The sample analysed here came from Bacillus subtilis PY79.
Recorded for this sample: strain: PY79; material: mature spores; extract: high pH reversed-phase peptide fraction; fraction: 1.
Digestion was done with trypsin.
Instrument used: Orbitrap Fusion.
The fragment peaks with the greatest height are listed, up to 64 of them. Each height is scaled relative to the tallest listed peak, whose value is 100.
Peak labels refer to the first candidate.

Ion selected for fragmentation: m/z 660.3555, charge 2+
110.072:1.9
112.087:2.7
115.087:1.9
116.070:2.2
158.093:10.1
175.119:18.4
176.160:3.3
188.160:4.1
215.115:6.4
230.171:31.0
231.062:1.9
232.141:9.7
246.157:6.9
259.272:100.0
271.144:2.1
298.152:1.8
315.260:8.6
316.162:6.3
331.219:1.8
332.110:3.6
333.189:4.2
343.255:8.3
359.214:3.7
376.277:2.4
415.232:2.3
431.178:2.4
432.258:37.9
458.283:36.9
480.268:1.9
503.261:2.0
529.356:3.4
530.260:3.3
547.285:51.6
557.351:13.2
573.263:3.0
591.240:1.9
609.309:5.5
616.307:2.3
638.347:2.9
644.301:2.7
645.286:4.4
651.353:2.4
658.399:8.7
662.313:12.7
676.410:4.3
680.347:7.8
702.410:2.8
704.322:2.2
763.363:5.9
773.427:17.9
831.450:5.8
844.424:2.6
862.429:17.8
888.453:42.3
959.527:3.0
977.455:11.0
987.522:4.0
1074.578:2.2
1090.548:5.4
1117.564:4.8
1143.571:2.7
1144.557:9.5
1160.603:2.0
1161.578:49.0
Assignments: 175.119 y(1)+, 232.141 y(2)+, 333.189 y(3)+, 432.258 y(4)+, 547.285 y(5)+, 662.313 y(6)+, 763.363 y(7)+, 862.429 y(8)+, 977.455 y(9)+, 343.255 b(1)+, 458.283 b(2)+, 557.351 b(3)+, 658.399 b(4)+, 773.427 b(5)+, 888.453 b(6)+, 987.522 b(7)+, 158.093 y(1)-NH3+, 215.115 y(2)-NH3+, 316.162 y(3)-NH3+, 415.232 y(4)-NH3+, 530.260 y(5)-NH3+, 644.301 y(6)-H2O+, 645.286 y(6)-NH3+, 844.424 y(8)-H2O+, 315.260 a(1)+, 529.356 a(3)+, 959.527 a(7)+, 651.353 precursor-H2O++, 231.062 internal-N[Deamidated]D, 332.110 internal-TN[Deamidated]D, 431.178 internal-DVTN[Deamidated], 112.087 Imm-R-NH3, 230.171 intact tag
Candidates, best first:
1. [TMT6plex]-LDVTN[Deamidated]DVTGR (prob. 99%)
Elemental formula: C52[13C]4H95N14[15N]O21
Calculated mass: 1318.6931 Da
Mass error: +2.5 ppm
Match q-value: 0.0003
Protein: Uncharacterized protein YusG (yusG, O32173)
Residues: 8-17